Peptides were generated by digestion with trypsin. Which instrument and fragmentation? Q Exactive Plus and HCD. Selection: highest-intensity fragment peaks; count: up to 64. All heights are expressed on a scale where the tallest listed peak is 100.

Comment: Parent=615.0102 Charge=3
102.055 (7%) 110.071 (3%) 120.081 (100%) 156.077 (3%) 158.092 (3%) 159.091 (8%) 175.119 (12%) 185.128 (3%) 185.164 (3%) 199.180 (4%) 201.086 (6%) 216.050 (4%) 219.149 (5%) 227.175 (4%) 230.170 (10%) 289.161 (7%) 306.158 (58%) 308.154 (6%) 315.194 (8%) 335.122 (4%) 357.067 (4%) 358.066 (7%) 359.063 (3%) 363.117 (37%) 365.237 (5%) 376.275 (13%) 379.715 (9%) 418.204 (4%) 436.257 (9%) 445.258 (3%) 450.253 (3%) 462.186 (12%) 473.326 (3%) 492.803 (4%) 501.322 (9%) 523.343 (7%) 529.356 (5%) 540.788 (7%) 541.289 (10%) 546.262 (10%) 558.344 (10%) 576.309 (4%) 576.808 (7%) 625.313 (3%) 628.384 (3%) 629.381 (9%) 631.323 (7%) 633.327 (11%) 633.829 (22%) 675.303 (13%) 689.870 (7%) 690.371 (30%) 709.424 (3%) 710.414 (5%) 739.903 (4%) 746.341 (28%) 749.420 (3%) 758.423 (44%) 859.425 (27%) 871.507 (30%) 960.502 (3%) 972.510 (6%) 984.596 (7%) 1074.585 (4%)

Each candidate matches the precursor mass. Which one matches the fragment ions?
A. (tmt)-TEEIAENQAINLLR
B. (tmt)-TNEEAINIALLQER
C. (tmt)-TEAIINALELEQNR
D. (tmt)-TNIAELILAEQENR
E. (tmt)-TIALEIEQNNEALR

The peptide is (tmt)-TNIAELILAEQENR (D).

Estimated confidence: near certain
Labelled peaks: immonium E at 102.06; y1-NH3 at 158.09; y1 at 175.12; intact tag at 230.17; y2 at 289.16; y3 at 418.20; b2 at 445.26; y4 at 546.26; b3 at 558.34; b4 at 629.38; y5 at 675.30; y6 at 746.34; b5 at 758.42; y7 at 859.43; b6 at 871.51; y8 at 972.51; b7 at 984.60